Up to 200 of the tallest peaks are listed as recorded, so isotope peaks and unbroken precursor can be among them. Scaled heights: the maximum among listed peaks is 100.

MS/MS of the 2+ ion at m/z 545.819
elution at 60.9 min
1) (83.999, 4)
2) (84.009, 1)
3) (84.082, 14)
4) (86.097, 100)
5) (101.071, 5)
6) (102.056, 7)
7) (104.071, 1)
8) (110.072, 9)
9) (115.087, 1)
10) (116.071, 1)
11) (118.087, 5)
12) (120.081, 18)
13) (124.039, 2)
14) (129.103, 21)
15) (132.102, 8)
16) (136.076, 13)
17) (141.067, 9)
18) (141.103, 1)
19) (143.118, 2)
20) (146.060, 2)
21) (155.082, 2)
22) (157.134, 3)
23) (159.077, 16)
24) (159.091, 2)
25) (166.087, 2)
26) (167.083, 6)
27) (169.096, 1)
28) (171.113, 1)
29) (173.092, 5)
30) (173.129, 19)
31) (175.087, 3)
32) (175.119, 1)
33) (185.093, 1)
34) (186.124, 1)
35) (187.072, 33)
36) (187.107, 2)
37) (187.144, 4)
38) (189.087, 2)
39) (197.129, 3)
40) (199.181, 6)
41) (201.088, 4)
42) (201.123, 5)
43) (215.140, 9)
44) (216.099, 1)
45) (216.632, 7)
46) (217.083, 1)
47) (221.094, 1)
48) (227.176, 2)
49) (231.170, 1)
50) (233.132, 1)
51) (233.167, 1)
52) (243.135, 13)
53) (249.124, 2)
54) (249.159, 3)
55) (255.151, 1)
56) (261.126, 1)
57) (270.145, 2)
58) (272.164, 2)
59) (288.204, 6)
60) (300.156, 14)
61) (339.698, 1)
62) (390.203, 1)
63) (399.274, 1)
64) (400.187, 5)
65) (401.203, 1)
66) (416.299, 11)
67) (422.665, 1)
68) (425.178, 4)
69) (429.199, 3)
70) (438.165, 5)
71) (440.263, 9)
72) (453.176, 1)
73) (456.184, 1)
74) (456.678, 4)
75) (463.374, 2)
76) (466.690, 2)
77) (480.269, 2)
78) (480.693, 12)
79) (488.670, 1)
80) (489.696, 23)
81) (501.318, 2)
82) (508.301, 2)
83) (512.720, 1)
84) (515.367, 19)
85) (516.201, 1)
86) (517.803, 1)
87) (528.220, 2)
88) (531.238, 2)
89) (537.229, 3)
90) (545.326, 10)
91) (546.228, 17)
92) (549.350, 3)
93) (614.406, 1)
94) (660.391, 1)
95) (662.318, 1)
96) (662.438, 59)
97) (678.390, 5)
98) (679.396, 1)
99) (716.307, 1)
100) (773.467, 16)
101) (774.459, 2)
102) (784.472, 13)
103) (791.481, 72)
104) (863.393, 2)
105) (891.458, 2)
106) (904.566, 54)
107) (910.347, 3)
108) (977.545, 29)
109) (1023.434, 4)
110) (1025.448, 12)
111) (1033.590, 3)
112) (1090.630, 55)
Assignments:
132.102  y1
288.204  y2
416.299  y3
515.367  y4
662.438  y5
791.481  y6
904.566  y7
187.072  b2
300.156  b3
429.199  b4
480.269  b8 2+
399.274  y3-NH3
773.467  y6-H2O
774.459  y6-NH3
508.301  y8-H2O 2+
159.077  a2
272.164  a3
401.203  a4
1090.630  parent
215.140  EL-CO internal
243.135  EL internal
390.203  LEF internal
84.082  imm. K-NH3
86.097  imm. L/I
102.056  imm. E
120.081  imm. F
Suggested sequence: GELEFVKRI
Confidence: 99%
Also possible: n/a
Elemental formula: C50H83N13O14 | Monoisotopic mass: 1089.6182 Da | Backbone bonds with an ion: 7 of 8 | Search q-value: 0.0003 | Order not shown by the fragments: G1-E2

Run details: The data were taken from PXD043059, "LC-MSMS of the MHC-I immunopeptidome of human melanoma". The sample was obtained from Homo sapiens. Recorded for this sample: extract: MHC class I immunoprecipitated peptides. Digestion protocol: none (no protease). Measured on orbitrap.